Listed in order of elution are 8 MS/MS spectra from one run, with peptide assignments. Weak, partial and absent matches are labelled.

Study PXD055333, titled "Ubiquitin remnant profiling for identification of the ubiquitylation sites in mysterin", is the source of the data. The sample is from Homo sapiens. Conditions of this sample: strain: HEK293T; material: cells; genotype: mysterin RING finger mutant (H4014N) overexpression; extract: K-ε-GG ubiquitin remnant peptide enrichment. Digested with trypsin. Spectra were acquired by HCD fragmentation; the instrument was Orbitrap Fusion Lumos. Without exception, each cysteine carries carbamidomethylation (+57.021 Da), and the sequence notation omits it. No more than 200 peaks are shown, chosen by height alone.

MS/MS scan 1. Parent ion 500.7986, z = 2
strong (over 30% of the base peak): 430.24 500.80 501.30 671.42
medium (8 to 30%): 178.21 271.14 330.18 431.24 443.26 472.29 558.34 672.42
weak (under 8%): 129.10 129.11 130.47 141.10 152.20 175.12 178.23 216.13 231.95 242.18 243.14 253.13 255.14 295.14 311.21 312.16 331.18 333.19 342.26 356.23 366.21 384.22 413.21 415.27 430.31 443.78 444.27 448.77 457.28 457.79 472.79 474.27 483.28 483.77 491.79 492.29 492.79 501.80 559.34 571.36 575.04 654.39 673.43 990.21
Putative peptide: KSNLKAPSR
Assignment confidence: leaning
Could also be: KSNLKPASR, doubtful
The order of two neighbouring residues is in doubt.
Observed mass: 999.583 Da
Peak labels, assuming the first: 500.80 = parent 2+ | 501.30 = parent 2+ isotope | 430.24 = y4 | 671.42 = y6 | 558.34 = y5 | 672.42 = y6 isotope | 443.26 = b4 | 330.18 = b3 | 431.24 = y4 isotope | 501.80 = parent 2+ 2nd isotope | 559.34 = y5 isotope | 175.12 = y1 | 384.22 = int KAPS | 413.21 = y4-NH3 | 492.29 = parent-NH3 2+ | 491.79 = parent-H2O 2+ | 356.23 = int NLK | 571.36 = b5 | 492.79 = parent-NH3 2+ isotope | 242.18 = int LK | 415.27 = a4 | 673.43 = y6 2nd isotope | 654.39 = y6-NH3 | 312.16 = b3-H2O | 331.18 = b3 isotope | 216.13 = b2

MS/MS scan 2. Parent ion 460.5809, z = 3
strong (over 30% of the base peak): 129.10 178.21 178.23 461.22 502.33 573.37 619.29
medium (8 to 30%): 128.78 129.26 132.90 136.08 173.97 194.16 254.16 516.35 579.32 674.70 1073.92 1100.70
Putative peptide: RPYSDSTAK(gg)LK
Assignment confidence: fairly confident
Chemical formula: C59H98N18O20 | Explained intensity: 30% | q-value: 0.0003 | From protein: Prostate tumor-overexpressed gene 1 protein (PTOV1, Q86YD1) | Observed mass: 1378.721 Da | Residues the ladder does not order: R1-P2, Y3-D5, S6-T7, K9-K11
Peak labels: 619.29 = b5 | 502.33 = y3 | 573.37 = y4 | 129.10 = y1-H2O | 254.16 = b2 | 136.08 = imm Y

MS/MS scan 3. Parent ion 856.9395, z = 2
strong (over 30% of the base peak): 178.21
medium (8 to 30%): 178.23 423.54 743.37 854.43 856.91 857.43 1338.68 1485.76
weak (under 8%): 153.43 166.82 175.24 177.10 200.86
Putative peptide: VQFGANK(gg)SQYSLTR
Assignment confidence: tentative
Observed mass: 1711.864 Da
Peak labels: 1338.68 = y11 | 1485.76 = y12 | 854.43 = y7 | 743.37 = y12 2+

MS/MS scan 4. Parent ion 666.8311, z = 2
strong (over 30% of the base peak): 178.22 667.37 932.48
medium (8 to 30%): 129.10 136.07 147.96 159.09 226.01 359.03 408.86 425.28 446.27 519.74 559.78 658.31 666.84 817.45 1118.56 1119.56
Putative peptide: (ac)-ATWDEK(gg)AVTR
Assignment confidence: fairly confident
Chemical formula: C57H89N17O20 | Explained intensity: 39% | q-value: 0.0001 | From protein: Voltage-gated hydrogen channel 1 (HVCN1, Q96D96) | Observed mass: 1331.648 Da | Residues the ladder does not order: A1-T2, E5-K6, A7-R10
Peak labels: 932.48 = y7 | 159.09 = imm W | 817.45 = y6 | 446.27 = y4 | 1119.56 = y8 isotope | 559.78 = y8 2+ | 1118.56 = y8

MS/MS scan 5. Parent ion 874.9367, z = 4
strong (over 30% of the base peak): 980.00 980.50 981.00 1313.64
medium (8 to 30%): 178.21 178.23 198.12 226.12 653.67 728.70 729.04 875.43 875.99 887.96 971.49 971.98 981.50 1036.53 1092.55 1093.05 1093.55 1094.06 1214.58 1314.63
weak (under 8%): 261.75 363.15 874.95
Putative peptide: ENFCNIHVSLVPQPSSTGEQK(gg)TKPTQNSVR
Assignment confidence: doubtful
Could also be: ENFCNIHVSLVPQPSSTGEQKTK(gg)PTQNSVR, doubtful
The fragments leave the site open.
Observed mass: 3495.718 Da
Peak labels, assuming the first: 980.00 = y17 2+ | 980.50 = y17 2+ isotope | 981.00 = y17 2+ 2nd isotope | 1313.64 = b11 | 1093.05 = y19 2+ isotope | 1093.55 = y19 2+ 2nd isotope | 1092.55 = y19 2+ | 1314.63 = b11 isotope | 729.04 = y19 3+ isotope | 226.12 = int PQ | 728.70 = y19 3+ | 653.67 = y17 3+ | 1094.06 = y19 2+ 3rd isotope | 198.12 = int PQ-CO | 971.49 = y17-NH3 2+ | 981.50 = y17 2+ 3rd isotope | 887.96 = y15 2+ | 971.98 = y17-NH3 2+ isotope

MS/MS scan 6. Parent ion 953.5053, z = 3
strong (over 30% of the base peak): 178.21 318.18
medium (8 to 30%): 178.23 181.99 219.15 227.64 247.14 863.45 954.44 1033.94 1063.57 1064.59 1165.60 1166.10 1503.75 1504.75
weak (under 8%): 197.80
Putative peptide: FVAVLGGNIK(gg)QNPNTQSLSQTGTELK
Assignment confidence: tentative
Observed mass: 2857.494 Da
Peak labels: 318.18 = b3 | 1504.75 = y14 isotope | 1503.75 = y14 | 219.15 = a2 | 863.45 = y8 | 1063.57 = y10 | 247.14 = b2

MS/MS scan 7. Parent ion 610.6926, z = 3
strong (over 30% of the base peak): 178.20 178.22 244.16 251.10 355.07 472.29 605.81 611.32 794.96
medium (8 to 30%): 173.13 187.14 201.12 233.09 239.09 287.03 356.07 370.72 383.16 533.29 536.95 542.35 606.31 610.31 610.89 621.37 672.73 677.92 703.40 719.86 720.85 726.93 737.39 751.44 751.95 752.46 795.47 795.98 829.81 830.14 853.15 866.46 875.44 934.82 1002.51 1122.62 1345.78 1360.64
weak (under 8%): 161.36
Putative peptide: AGISFIIK(gg)RPFLEPK
Assignment confidence: fairly confident
Chemical formula: C87H140N22O21 | Explained intensity: 17% | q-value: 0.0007 | From protein: General transcription factor II-I (GTF2I, P78347) | Observed mass: 1829.056 Da | Residues the ladder does not order: A1-I3, I7-E13, P14-K15
Peak labels: 794.96 = y12 2+ | 244.16 = y2 | 795.47 = y12 2+ isotope | 751.44 = y11 2+ | 677.92 = y10 2+ | 621.37 = y9 2+ | 751.95 = y11 2+ isotope

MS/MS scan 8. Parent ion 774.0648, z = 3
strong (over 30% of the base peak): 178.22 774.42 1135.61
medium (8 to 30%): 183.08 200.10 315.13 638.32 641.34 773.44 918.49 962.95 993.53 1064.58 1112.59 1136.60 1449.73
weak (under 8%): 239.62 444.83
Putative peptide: AQDLSNLENTVAALK(gg)SEFQK
Assignment confidence: fairly confident
Chemical formula: C99H162N28O36 | Explained intensity: 38% | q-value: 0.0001 | From protein: Leucine zipper transcription factor-like protein 1 (LZTFL1, Q9NQ48) | Observed mass: 2319.173 Da | Residues the ladder does not order: A1-Q2, L4-V11, L14-K15, S16-K20
Peak labels: 1135.61 = y9 | 1064.58 = y8 | 315.13 = b3 | 993.53 = y7 | 1136.60 = y9 isotope | 638.32 = y5 | 183.08 = b2-NH3 | 200.10 = b2